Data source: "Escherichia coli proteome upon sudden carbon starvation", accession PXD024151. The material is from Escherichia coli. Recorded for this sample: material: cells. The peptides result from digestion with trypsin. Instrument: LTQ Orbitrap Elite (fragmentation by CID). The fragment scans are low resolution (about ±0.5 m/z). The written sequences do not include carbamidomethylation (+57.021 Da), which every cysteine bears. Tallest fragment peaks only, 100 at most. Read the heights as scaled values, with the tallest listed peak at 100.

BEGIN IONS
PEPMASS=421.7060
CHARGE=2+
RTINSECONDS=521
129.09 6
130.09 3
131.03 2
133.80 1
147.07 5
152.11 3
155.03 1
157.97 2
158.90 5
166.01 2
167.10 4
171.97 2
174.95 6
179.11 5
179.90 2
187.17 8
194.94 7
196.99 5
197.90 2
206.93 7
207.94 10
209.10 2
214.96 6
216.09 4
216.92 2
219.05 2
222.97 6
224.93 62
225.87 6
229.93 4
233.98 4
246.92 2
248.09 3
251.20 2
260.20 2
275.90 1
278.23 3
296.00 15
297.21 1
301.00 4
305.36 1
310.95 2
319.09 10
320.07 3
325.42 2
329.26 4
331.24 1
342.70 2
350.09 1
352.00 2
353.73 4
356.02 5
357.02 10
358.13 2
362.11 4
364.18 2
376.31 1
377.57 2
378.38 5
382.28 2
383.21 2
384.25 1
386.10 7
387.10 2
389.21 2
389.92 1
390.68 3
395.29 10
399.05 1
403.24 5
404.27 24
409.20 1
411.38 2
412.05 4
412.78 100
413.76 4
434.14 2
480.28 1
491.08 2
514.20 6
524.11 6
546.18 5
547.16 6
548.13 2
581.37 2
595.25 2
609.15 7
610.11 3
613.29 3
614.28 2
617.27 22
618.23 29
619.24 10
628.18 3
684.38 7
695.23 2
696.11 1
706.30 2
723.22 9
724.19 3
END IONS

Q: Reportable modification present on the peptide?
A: No modification to report.

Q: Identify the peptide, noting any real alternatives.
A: TIHQENT [fairly high]

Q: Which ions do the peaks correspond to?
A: {"412.78": "prec-H2O^2+", "723.22": "b6", "187.17": "a2", "233.98": "y2", "628.18": "y5", "724.19": "b6 M+1"}